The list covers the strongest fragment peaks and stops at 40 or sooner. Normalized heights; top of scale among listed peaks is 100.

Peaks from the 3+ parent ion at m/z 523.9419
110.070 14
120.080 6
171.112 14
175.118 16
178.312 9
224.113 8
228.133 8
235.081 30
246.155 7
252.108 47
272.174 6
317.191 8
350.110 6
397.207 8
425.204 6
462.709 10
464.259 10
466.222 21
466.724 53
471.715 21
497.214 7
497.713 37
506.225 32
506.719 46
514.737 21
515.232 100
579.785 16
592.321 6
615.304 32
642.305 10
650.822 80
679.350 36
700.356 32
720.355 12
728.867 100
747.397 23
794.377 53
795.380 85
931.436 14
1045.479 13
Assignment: IGVAALNHDSQFAAR
Conf.: firm, 99%
Lower-ranked matches: none close
Chemical formula: C68H108N22O21 | Calculated monoisotopic mass: 1568.8059 Da | Mass error: -1.3 ppm | Cleavages seen: 14 of 14 | Neutral mass: 1568.804 Da
Assigned peaks:
- y1, 175.118
- y2, 246.155
- y3, 317.191
- y4, 464.259
- y5, 592.321
- y6, 679.350
- y7, 794.377
- y8, 931.436
- y8^2, 466.222
- y9, 1045.479
- y10^2, 579.785
- y11^2, 615.304
- y12^2, 650.822
- y13^2, 700.356
- y14^2, 728.867
- b2, 171.112
- y12-17^2, 642.305
- y14-17^2, 720.355
- internal NH-28, 224.113
- internal LN, 228.133
- internal NH, 252.108
- imm. H, 110.070
- imm. F, 120.080

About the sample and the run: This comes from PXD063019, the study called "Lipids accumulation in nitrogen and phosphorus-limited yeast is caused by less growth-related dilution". Species listed for the study: Yarrowia lipolytica and Rhodotorula toruloides. Conditions of this sample: strain: IFO0880; material: cells; method: label-free data-dependent acquisition, Orbitrap Fusion Lumos. The digestion used trypsin. Fragmentation used: HCD.